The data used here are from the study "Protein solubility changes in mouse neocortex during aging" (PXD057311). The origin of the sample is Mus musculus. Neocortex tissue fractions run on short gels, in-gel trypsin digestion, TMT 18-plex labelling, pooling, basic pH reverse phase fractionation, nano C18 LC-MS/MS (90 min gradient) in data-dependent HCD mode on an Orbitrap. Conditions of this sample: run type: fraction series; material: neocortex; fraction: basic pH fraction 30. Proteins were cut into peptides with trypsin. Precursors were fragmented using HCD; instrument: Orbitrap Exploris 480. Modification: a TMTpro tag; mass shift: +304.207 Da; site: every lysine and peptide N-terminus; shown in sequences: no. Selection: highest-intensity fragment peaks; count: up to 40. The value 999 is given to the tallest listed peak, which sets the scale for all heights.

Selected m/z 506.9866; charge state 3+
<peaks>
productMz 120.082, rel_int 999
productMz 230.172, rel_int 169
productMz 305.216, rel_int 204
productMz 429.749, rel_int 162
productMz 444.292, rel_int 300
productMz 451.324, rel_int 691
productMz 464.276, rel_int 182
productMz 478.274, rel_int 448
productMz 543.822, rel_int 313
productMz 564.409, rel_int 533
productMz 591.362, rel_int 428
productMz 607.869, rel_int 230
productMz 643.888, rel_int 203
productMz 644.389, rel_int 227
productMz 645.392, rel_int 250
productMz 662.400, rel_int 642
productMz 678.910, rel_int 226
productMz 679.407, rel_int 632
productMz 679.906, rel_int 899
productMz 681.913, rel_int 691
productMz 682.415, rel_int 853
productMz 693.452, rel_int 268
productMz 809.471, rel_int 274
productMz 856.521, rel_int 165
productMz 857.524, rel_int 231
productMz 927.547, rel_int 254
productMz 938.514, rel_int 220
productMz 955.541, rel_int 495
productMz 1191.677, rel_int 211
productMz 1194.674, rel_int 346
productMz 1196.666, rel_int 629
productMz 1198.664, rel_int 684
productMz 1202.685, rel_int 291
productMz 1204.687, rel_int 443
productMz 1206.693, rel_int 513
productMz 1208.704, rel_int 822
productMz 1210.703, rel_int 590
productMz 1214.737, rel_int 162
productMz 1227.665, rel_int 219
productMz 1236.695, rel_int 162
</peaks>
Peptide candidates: {"RFAFELK": "highly likely"}
Mass error: +10.8 ppm
Matched intensity: 34%
Backbone bonds with an ion: 3 of 6
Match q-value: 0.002
From protein: Dedicator of cytokinesis protein 9 (Dock9, Q8BIK4)
Residues: 257-263
Protein's organism: Mus musculus
Neutral mass: 1517.938 Da
Fragment matches:
120.082,immonium F
305.216,intact tag
451.324,y1
478.274,b5²⁺
564.409,y2
591.362,b2-NH3
662.400,b3-NH3
693.452,y3
809.471,b4-NH3
927.547,a5
938.514,b5-NH3
955.541,b5